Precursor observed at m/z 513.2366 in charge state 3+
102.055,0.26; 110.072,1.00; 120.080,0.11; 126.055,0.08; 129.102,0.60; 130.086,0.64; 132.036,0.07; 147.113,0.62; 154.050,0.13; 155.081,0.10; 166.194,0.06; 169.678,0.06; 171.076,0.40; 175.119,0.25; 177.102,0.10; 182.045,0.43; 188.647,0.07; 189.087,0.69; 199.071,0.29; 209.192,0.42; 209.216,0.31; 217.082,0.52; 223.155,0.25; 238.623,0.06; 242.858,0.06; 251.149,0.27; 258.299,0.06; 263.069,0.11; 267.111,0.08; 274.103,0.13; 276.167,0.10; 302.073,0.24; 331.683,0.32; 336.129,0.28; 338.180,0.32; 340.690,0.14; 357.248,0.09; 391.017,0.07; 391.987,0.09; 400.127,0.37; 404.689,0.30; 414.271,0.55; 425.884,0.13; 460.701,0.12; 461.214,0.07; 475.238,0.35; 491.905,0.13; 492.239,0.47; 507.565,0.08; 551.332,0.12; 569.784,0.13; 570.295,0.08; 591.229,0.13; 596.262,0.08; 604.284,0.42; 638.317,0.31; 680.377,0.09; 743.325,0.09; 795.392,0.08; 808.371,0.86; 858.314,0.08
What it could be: {"DM[Oxidation]HITEDEHGPLK": "99%"}
Chemical formula: C64H100N18O24S; Explained intensity: 45%
Interpreted peaks: 102.055 immonium E | 110.072 immonium H | 129.102 y1-H2O | 130.086 y1-NH3 | 147.113 y1 | 199.071 b2-CH4SO | 263.069 b2 | 276.167 y5²⁺ | 331.683 y6-H2O²⁺ | 336.129 b3-CH4SO | 340.690 y6²⁺ | 357.248 y3 | 400.127 b3 | 414.271 y4 | 425.884 y11³⁺ | 491.905 precursor-CH4SO³⁺ | 507.565 precursor-NH3³⁺ | 551.332 y5 | 569.784 y10²⁺ | 591.229 b10²⁺ | 638.317 y11²⁺ | 680.377 y6 | 795.392 y7 | 858.314 b7

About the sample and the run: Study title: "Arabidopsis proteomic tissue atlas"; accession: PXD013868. The origin of the sample is Arabidopsis thaliana. Experimental condition: strain: Columbia-0; genotype: wild type. Cleavage enzyme: trypsin. Tandem mass spectra were obtained on Q Exactive HF by means of HCD fragmentation.